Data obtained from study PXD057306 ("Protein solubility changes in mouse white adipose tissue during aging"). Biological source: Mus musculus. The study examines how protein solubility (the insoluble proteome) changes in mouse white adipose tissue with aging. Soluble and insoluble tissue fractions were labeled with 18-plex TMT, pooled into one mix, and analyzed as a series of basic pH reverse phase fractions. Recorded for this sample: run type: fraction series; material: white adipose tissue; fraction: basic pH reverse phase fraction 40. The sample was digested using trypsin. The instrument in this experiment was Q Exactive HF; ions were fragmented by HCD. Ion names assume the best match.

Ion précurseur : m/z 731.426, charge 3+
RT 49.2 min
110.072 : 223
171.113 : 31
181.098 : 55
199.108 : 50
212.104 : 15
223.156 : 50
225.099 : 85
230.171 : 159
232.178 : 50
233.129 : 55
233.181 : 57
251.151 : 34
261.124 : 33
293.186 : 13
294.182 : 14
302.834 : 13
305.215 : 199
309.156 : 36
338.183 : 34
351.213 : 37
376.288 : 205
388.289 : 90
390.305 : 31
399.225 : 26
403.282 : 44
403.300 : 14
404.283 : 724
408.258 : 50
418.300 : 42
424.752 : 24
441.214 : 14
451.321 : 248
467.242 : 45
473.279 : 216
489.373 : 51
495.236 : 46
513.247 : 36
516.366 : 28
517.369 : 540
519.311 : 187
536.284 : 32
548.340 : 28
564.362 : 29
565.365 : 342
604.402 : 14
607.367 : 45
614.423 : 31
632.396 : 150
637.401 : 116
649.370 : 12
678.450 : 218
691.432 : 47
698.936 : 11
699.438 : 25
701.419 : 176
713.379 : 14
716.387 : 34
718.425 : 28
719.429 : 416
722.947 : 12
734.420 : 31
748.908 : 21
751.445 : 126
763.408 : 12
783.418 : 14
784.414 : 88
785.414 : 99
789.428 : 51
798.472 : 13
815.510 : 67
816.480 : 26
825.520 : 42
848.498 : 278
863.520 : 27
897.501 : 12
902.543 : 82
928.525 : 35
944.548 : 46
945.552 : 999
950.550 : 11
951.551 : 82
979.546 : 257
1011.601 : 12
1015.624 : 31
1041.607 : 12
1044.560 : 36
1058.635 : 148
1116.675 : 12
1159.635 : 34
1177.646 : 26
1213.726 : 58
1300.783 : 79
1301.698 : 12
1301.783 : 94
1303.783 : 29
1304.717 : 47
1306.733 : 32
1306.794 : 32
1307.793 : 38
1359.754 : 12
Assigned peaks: [(451.321, "y1+"), (565.365, "y2+"), (678.450, "y3+"), (815.510, "y4+"), (408.258, "y4++"), (902.543, "y5+"), (1015.624, "y6+"), (1116.675, "y7+"), (1213.726, "y8+"), (607.367, "y8++"), (404.283, "b1+"), (519.311, "b2+"), (632.396, "b3+"), (719.429, "b4+"), (816.480, "b5+"), (979.546, "b6+"), (1177.646, "b8+"), (548.340, "y2-NH3+"), (701.419, "b4-H2O+"), (798.472, "b5-H2O+"), (1159.635, "b8-H2O+"), (1359.754, "b10-H2O+"), (748.908, "b11-H2O++"), (376.288, "a1+"), (604.402, "a3+"), (691.432, "a4+"), (951.551, "a6+"), (171.113, "int(PT-CO)"), (181.098, "int(PT-H2O)"), (199.108, "int(PT)"), (223.156, "int(HI-CO)"), (225.099, "int(SH)"), (233.129, "int(PY-CO)"), (251.151, "int(HI)"), (261.124, "int(PY)"), (338.183, "int(ISH)"), (399.225, "int(PTIS)"), (536.284, "int(PTISH)"), (649.370, "int(PTISHI)"), (110.072, "imm(H)"), (305.215, "cleaved tag")]
Leading candidate: [+304.2071]-VDLSPYPTISHINK[+304.2071], very high
Molecular formula: C88[13C]14H164N20[15N]4O28; Bond coverage: 13 of 13; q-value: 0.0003; Measured neutral mass: 2191.256 Da; Residues whose order the peaks leave open: none
Probable co-eluting peptide: [+304.2071]-VLPPNWK[+304.2071], charge 2, m/z 731.46; its peaks: b2+ 517.369, b3+ 614.423, y2+ 637.401, y3+ 751.445, b5+ 825.520, y4+ 848.498, y5+ 945.552, b6+ 1011.601, y6+ 1058.635